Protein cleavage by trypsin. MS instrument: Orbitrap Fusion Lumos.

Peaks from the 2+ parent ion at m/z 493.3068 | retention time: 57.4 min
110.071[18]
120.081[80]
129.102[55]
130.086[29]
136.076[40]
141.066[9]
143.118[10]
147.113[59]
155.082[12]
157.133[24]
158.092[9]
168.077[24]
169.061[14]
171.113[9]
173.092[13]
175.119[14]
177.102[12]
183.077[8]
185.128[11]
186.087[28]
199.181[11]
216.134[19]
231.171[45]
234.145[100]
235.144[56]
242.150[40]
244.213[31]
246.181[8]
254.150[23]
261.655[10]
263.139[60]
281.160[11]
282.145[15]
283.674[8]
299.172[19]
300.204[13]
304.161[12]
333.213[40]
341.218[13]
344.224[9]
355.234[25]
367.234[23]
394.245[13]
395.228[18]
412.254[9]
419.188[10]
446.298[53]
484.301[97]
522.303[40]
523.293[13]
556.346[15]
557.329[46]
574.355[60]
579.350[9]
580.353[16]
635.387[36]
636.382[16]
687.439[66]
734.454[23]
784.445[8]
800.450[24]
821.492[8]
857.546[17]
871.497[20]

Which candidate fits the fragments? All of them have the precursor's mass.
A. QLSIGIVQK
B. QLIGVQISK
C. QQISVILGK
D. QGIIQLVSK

Option D.

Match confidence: near certain, 99%
Fragment matches:
129.10	y1-H2O
130.09	y1-NH3
143.12	int GI-CO
147.11	y1
158.09	a2
168.08	b2-H2O
169.06	b2-NH3
171.11	int GI
186.09	b2
216.13	y2-H2O
234.15	y2
242.15	int IQ
281.16	b3-H2O
282.15	b3-NH3
299.17	b3
333.21	y3
341.22	int QLV
344.22	y6(2+)
355.23	int IIQ
394.25	b4-H2O
395.23	b4-NH3
412.25	b4
446.30	y4
484.30	parent-H2O(2+)
522.30	b5-H2O
556.35	y5-H2O
557.33	y5-NH3
574.36	y5
635.39	b6-H2O
687.44	y6
734.45	b7-H2O
821.49	b8-H2O
857.55	y8